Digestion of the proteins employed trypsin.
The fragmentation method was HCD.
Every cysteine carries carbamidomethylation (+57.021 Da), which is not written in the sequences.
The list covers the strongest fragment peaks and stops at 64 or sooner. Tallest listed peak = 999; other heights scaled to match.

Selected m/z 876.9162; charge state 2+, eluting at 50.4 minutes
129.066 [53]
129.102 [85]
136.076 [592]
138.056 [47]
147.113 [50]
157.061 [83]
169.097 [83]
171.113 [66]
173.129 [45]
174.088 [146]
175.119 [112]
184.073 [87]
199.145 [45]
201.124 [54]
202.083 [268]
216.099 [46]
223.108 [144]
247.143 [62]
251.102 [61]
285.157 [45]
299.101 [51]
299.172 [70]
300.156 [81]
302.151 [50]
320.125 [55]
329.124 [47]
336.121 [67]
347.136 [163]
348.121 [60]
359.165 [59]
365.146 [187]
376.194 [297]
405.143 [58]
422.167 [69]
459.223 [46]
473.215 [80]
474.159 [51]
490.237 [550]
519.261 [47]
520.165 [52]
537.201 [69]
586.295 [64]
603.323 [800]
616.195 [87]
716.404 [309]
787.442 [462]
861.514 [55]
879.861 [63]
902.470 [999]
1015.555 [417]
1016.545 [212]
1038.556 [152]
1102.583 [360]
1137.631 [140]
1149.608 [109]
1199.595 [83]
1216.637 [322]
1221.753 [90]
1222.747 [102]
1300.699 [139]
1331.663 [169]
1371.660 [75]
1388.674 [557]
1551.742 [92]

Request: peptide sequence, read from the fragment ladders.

The 2+ precursor ion, m/z 876.9162, has neutral mass 1751.818 Da.

y series read C-terminus first; origin at water plus a proton (19.018):
y1 175.119: +156.101 = R
y 376.194: +201.075 = a gap consistent with N + S
y 490.237: +114.043 = N
y 603.323: +113.086 = L/I
y 716.404: +113.081 = L/I
y 787.442: +71.038 = A
y 902.470: +115.028 = D
y 1015.555: +113.085 = L/I
y 1102.583: +87.028 = S
y 1216.637: +114.054 = N
y 1331.663: +115.026 = D
y 1388.674: +57.011 = G
y 1551.742: +163.068 = Y
The whole peptide (MH+) lies 201.08 above the last y ion, matching a gap consistent with N + S

b series, read from the N-terminus, starting from a proton (1.007):
b2 202.083: +201.076 = a gap consistent with N + S
b3 365.146: +163.063 = Y
b4 422.167: +57.021 = G
b5 537.201: +115.034 = D

These singly charged ions give only part of the sequence: <gap 201.076>YGDNSLDALLN<gap 201.075>R. Each L may be isoleucine.

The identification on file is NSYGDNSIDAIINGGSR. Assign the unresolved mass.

NS weighs 201.075, for the gap of 201.076.
GGS weighs 201.075, for the gap of 201.075.
Whole peptide: calculated 1751.807 Da, measured 1751.818.

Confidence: secure
Explained peaks:
902.470 y9
603.323 y6
136.076 Y immonium
1388.674 y14
490.237 y5
787.442 y8
1015.555 y10
1102.583 y11
1216.637 y12
716.404 y7
376.194 y4
202.083 b2
365.146 b3
1331.663 y13
347.136 b3-18
174.088 a2
223.108 int SY-28
175.119 y1
1551.742 y15
184.073 b2-18
1199.595 y12-17
300.156 int IDA
473.215 y5-17
1371.660 y14-17
422.167 b4
537.201 b5
336.121 int YGD
586.295 y6-17
251.102 int SY
348.121 b3-17
359.165 y4-17
405.143 b4-17
201.124 int SI
520.165 b5-17
285.157 int ING
173.129 int SI-28